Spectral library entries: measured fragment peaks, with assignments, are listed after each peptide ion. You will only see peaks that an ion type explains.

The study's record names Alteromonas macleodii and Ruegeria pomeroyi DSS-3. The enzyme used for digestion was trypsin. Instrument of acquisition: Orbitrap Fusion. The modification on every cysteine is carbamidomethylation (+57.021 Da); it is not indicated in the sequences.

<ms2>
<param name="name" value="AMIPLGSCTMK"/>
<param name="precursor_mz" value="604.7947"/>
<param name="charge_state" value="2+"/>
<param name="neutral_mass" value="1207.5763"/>
<productMz>175.090 183.149 203.084 211.144 268.165 278.153 316.168 355.197 379.201 447.214 515.227 539.231 616.275 626.263 665.269 683.283 796.368 875.409 893.420 1006.504</productMz>
<rel_int>480 301 762 126 40 46 47 43 42 424 34 64 30 65 24 545 292 68 1000 47</rel_int>
<ion>"a2" "int. IP-CO" "b2" "int. IP" "int. PLG" "y2" "b3" "int. PLGS" "y3" "y8++" "int. PLGSC" "y4" "int. PLGSCT" "y5" "y6-H2O" "y6" "y7" "y8-H2O" "y8" "y9"</ion>
</ms2>
Estimated probability: 99%

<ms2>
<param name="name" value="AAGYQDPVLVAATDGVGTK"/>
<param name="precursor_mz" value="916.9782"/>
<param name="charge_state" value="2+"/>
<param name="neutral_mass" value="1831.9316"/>
<productMz>169.133 193.097 197.128 200.102 221.092 244.093 292.128 305.183 310.212 335.171 349.149 363.165 407.155 409.283 461.274 464.176 491.227 576.299 606.247 677.346 748.383 819.417 907.974 908.471 1031.572 1227.694 1342.719 1470.797</productMz>
<rel_int>166 366 209 262 86 245 167 244 85 500 63 217 70 79 320 80 62 153 206 223 309 619 199 750 371 1000 364 70</rel_int>
<ion>"int. PV-CO" "int. GY-CO" "int. PV" "b3" "int. GY" "int. QD" "int. YQ" "y3" "int. PVL" "a4" "int. GYQ" "b4" "int. YQD" "int. PVLV" "y5" "int. GYQD" "b5" "y6" "b6" "y7" "y8" "y9" "parent-H2O++" "parent-NH3++" "y11" "y13" "y14" "y15"</ion>
</ms2>
Estimated probability: 90%

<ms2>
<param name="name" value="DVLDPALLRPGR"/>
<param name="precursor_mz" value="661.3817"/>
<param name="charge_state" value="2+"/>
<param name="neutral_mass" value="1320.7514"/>
<productMz>169.097 175.119 187.107 215.102 282.180 328.187 329.192 431.767 440.279 443.213 497.794 551.367 554.334 581.352 598.378 603.868 652.869 694.436 765.473 862.525 879.552 977.558 993.574 994.577</productMz>
<rel_int>31 45 114 90 15 16 60 45 1000 11 15 20 19 17 11 64 16 19 15 52 57 15 10 17</rel_int>
<ion>"int. PA" "y1" "a2" "b2" "int. PAL" "b3" "y3" "y8-NH3++" "y8++" "b4" "y9++" "int. PALLR" "y10++" "y5-NH3" "y5" "y11++" "parent-NH3++" "y6-NH3" "y7-NH3" "y8-NH3" "y8" "y9-NH3" "b9" "y9"</ion>
</ms2>
Estimated probability: 99%